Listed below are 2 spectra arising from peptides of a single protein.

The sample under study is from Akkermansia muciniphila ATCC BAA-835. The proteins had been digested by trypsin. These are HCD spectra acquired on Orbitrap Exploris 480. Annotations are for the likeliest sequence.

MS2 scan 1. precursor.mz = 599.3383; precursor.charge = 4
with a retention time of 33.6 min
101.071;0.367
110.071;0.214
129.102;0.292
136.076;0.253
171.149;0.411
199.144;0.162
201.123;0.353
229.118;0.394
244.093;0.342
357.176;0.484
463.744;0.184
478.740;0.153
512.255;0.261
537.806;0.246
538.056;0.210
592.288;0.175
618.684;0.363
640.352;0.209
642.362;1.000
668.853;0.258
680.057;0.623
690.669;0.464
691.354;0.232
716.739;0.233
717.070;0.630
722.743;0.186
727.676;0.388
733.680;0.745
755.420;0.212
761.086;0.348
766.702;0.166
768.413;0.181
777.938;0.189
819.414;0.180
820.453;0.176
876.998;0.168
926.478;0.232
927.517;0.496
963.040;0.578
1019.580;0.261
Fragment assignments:
Q immonium: 101.071
H immonium: 110.071
a2: 201.123
b2: 229.118
internal-DQ: 244.093
b3: 357.176
y8^2: 463.744
y4: 512.255
y16^3: 618.684
y5: 640.352
y17^3: 642.362
y18^3: 680.057
b19^3: 717.070
y19^3: 722.743
y20^3: 761.086
y6: 768.413
y14^2: 820.453
y15^2: 876.998
y8: 926.478
y16^2: 927.517
y17^2: 963.040
y18^2: 1019.580
Top candidate: LDQLATLLRFPSISAQKEHAR
ID confidence: 99%

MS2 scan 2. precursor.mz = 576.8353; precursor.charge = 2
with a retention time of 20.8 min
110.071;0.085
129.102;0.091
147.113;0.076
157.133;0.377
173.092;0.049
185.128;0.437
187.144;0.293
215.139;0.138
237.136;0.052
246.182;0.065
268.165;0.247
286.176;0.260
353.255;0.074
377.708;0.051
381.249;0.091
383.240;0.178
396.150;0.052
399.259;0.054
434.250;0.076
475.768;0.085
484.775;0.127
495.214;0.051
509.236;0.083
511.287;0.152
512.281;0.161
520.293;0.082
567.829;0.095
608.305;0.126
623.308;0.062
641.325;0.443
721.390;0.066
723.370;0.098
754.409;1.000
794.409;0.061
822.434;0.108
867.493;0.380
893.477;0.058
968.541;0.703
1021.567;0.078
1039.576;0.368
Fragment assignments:
H immonium: 110.071
y1-18: 129.102
y1: 147.113
a2: 157.133
internal-AT: 173.092
b2: 185.128
internal-TL-28: 187.144
internal-TL: 215.139
internal-HV: 237.136
y2: 246.182
b3-18: 268.165
b3: 286.176
y6^2: 377.708
b4-18: 381.249
y3: 383.240
internal-EEH: 396.150
b4: 399.259
y7^2: 434.250
y8-18^2: 475.768
y8^2: 484.775
internal-LEEH: 509.236
y9-18^2: 511.287
y4: 512.281
y9^2: 520.293
p-18^2: 567.829
y5-18: 623.308
y5: 641.325
y6: 754.409
y7: 867.493
y8: 968.541
y9-18: 1021.567
y9: 1039.576
Top candidate: IATLLEEHVK
ID confidence: 99%

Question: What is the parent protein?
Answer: Peptidase M20 (Amuc_1759, B2UMM1).

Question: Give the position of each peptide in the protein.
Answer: LDQLATLLRFPSISAQKEHAR (23-43), IATLLEEHVK (346-355).

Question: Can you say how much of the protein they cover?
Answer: Of the 465 residues in the protein, the peptides cover 31, or 7%.